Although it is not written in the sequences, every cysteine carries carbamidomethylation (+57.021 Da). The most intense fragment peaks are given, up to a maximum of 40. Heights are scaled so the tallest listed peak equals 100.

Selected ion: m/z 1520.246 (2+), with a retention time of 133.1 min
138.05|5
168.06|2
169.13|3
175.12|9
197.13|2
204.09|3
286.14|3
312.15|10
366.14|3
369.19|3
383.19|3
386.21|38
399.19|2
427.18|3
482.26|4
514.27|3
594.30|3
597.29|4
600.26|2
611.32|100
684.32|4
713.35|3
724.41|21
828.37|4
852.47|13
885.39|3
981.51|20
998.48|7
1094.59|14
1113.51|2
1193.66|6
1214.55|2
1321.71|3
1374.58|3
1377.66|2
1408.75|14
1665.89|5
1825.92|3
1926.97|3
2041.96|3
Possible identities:
1. VADPVDSSNLDTCGSISQVIEQLPQPNR | probable, 90%
Formula: C126H207N37O48S
Calculated mass: 3038.4615 Da
Source protein: TP53-binding protein 1 (TP53BP1, Q12888)
Position in protein: 89-116
Species: Homo sapiens
Neutral mass: 3038.477 Da
Order taken from the database: V1-D3, S8-N9, G14-I16, P26-N27
Ion assignments: PV-CO internal (169.13), y_1 (175.12), PV internal (197.13), b_3 (286.14), DPV internal (312.15), y_3-NH3 (369.19), b_4 (383.19), y_3 (386.21), PVDS internal (399.19), DPVD internal (427.18), b_5 (482.26), y_4 (514.27), y_5-NH3 (594.30), b_6 (597.29), PVDSSN internal (600.26), y_5 (611.32), b_7 (684.32), y_6 (724.41), y_7 (852.47), b_9 (885.39), y_8 (981.51), b_10 (998.48), y_9 (1094.59), b_11 (1113.51), y_10 (1193.66), b_12 (1214.55), y_11 (1321.71), b_13 (1374.58), y_25^2+ (1377.66), y_12 (1408.75), y_15 (1665.89), y_16 (1825.92), y_17 (1926.97)

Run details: The sample under study is from Homo sapiens. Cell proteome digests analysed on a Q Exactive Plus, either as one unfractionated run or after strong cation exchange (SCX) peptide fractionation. The sample: method: strong cation exchange fractionation; extract: strong cation exchange peptide fraction; fraction: SCX fraction 3. Proteins were proteolysed with trypsin. The spectra were recorded with HCD fragmentation.